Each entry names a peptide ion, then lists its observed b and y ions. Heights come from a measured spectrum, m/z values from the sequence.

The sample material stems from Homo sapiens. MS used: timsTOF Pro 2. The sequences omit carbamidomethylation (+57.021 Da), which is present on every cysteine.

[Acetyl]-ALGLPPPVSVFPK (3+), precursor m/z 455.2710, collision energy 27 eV
peak 338.705 I=100.0 y6++
peak 387.231 I=56.2 y7++
peak 435.758 I=60.7 y8++
peak 484.284 I=11.2 y9++
peak 577.334 I=42.7 y5
peak 773.456 I=22.5 y7
peak 870.508 I=11.2 y8
peak 967.561 I=48.3 y9

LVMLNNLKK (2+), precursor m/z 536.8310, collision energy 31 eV
peak 275.208 I=11.7 y2
peak 502.335 I=11.7 y4
peak 616.378 I=36.2 y5
peak 729.462 I=43.6 y6
peak 860.502 I=100.0 y7
peak 959.571 I=11.7 y8

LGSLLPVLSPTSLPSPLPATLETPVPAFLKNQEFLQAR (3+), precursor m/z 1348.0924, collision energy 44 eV
peak 484.313 I=33.8 b5
peak 581.366 I=100.0 b6
peak 793.518 I=31.0 b8
peak 880.550 I=31.0 b9
peak 1278.767 I=46.5 b13
peak 1382.755 I=18.3 y25++
peak 1581.864 I=54.9 y29++

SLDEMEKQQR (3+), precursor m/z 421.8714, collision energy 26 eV
peak 280.169 I=26.5 y4++
peak 303.178 I=21.6 y2
peak 344.690 I=52.9 y5++
peak 410.211 I=45.1 y6++
peak 431.236 I=31.4 y3
peak 474.732 I=47.1 y7++
peak 481.218 I=48.0 b8++
peak 532.245 I=56.9 y8++
peak 559.331 I=100.0 y4
peak 688.374 I=48.0 y5
peak 819.414 I=13.7 y6
peak 1063.484 I=42.2 y8

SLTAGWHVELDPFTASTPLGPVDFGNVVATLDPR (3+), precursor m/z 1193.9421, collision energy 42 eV
peak 272.172 I=45.0 y2
peak 387.199 I=32.5 y3
peak 601.330 I=15.0 y5
peak 605.299 I=15.0 b11++
peak 672.367 I=47.5 y6
peak 750.396 I=27.5 y14++
peak 771.436 I=31.2 y7
peak 778.907 I=32.5 y15++
peak 813.402 I=80.0 b15++
peak 852.436 I=30.0 b8
peak 883.975 I=100.0 y17++
peak 907.441 I=45.0 b17++
peak 934.499 I=58.7 y18++
peak 955.968 I=76.3 b18++
peak 1013.534 I=27.5 y20++
peak 1041.021 I=55.0 b20++
peak 1041.569 I=52.5 y10
peak 1094.563 I=45.0 b10
peak 1186.118 I=45.0 y23++
peak 1188.637 I=13.7 y11
peak 1196.595 I=31.2 b23++
peak 1209.590 I=15.0 b11
peak 1270.129 I=73.7 b24++
peak 1303.664 I=50.0 y12
peak 1499.785 I=16.2 y14
peak 1556.807 I=25.0 y15
peak 1625.796 I=71.2 b15
peak 1654.827 I=46.2 b32++

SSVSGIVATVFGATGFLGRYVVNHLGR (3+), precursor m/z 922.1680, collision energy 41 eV
peak 361.172 I=27.0 b4
peak 418.193 I=57.3 b5
peak 482.283 I=88.8 y4
peak 531.277 I=50.6 b6
peak 585.828 I=40.5 y10++
peak 630.346 I=30.3 b7
peak 642.370 I=55.1 y11++
peak 701.383 I=30.3 b8
peak 744.415 I=13.5 y13++
peak 794.939 I=46.1 y14++
peak 802.430 I=23.6 b9
peak 830.458 I=14.6 y15++
peak 858.968 I=32.6 y16++
peak 901.499 I=11.2 b10
peak 932.502 I=52.8 y17++
peak 957.526 I=59.6 y8
peak 982.037 I=57.3 y18++
peak 1032.561 I=70.8 y19++
peak 1035.555 I=14.6 b21++
peak 1068.079 I=77.5 y20++
peak 1117.613 I=28.1 y21++
peak 1176.626 I=22.5 b13
peak 1202.666 I=39.3 y23++
peak 1246.182 I=12.4 y24++
peak 1267.182 I=12.4 b25++
peak 1277.674 I=52.8 b14
peak 1295.693 I=100.0 b26++

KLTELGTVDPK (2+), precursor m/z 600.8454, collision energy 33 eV
peak 242.186 I=40.9 b2
peak 244.166 I=100.0 y2
peak 559.309 I=9.5 y5
peak 585.361 I=19.0 b5
peak 616.330 I=35.2 y6
peak 642.382 I=47.6 b6
peak 729.414 I=65.7 y7
peak 743.430 I=24.8 b7
peak 858.457 I=44.8 y8
peak 957.525 I=37.1 b9
peak 959.504 I=20.9 y9
peak 1072.589 I=12.4 y10

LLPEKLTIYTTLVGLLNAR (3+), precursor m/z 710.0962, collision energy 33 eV
peak 324.228 I=39.5 b3
peak 360.199 I=80.9 y3
peak 473.283 I=22.2 y4
peak 536.326 I=7.2 b9++
peak 586.367 I=24.0 y5
peak 643.389 I=100.0 y6
peak 693.916 I=15.0 b12++
peak 742.457 I=53.9 y7
peak 743.450 I=29.9 b13++
peak 795.497 I=15.6 b7
peak 855.541 I=16.2 y8
peak 908.582 I=16.2 b8
peak 951.557 I=52.7 y17++
peak 956.589 I=6.0 y9
peak 1057.636 I=12.6 y10
peak 1071.645 I=16.2 b9
peak 1220.700 I=6.6 y11
peak 1333.784 I=12.0 y12
peak 1434.832 I=17.4 y13

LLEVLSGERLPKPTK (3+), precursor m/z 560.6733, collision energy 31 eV
peak 248.160 I=32.4 y2
peak 345.213 I=87.8 y3
peak 356.218 I=13.5 b3
peak 473.308 I=70.3 y4
peak 556.825 I=47.3 y10++
peak 570.361 I=14.9 y5
peak 604.356 I=27.0 b11++
peak 613.367 I=100.0 y11++
peak 662.901 I=32.4 y12++
peak 727.422 I=79.7 y13++
peak 783.964 I=14.9 y14++
peak 839.546 I=13.5 y7
peak 997.568 I=13.5 b9
peak 1025.610 I=39.2 y9
peak 1110.652 I=27.0 b10
peak 1112.642 I=41.9 y10
peak 1225.726 I=54.1 y11

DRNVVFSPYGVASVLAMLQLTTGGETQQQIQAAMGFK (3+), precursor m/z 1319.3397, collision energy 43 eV
peak 294.181 I=93.0 y2
peak 351.203 I=100.0 y3
peak 482.243 I=47.4 y4
peak 485.247 I=47.4 b4
peak 553.280 I=70.2 y5
peak 584.315 I=19.3 b5
peak 624.317 I=100.0 y6
peak 653.333 I=40.4 b12++
peak 731.383 I=21.1 b6
peak 752.376 I=75.4 y7
peak 865.460 I=19.3 y8
peak 898.436 I=56.2 y17++
peak 903.964 I=47.4 b17++
peak 960.506 I=24.6 b18++
peak 1019.007 I=84.2 y19++
peak 1024.535 I=59.7 b19++
peak 1075.549 I=66.7 y20++
peak 1081.077 I=45.6 b20++
peak 1121.577 I=36.8 y10
peak 1131.601 I=17.5 b21++
peak 1141.069 I=47.4 y21++
peak 1182.125 I=86.0 b22++
peak 1210.636 I=59.7 b23++
peak 1239.146 I=63.1 b24++
peak 1249.636 I=17.5 y11
peak 1303.668 I=56.2 b25++
peak 1326.180 I=17.5 y25++
peak 1350.683 I=68.4 y12
peak 1354.192 I=45.6 b26++
peak 1392.691 I=21.1 b13
peak 1418.221 I=40.4 b27++
peak 1482.250 I=64.9 b28++
peak 1491.759 I=19.3 b14
peak 1536.748 I=70.2 y14
peak 1593.769 I=68.4 y15
peak 1602.822 I=17.5 b30++
peak 1666.851 I=38.6 b31++
peak 1694.817 I=86.0 y16

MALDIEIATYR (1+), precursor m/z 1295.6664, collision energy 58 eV
peak 510.267 I=40.0 y4
peak 544.280 I=100.0 b5
peak 623.351 I=88.0 y5
peak 673.323 I=100.0 b6
peak 786.407 I=48.0 b7
peak 865.478 I=100.0 y7

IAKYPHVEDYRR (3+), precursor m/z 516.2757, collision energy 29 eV
peak 419.214 I=8.3 y6++
peak 476.287 I=44.2 b4
peak 487.744 I=31.7 y7++
peak 494.283 I=20.0 y3
peak 536.270 I=100.0 y8++
peak 608.803 I=26.7 b10++
peak 609.310 I=9.2 y4
peak 617.802 I=19.2 y9++
peak 681.849 I=17.5 y10++
peak 717.368 I=25.8 y11++
peak 738.353 I=8.3 y5
peak 837.421 I=9.2 y6
peak 974.480 I=8.3 y7
peak 1071.533 I=8.3 y8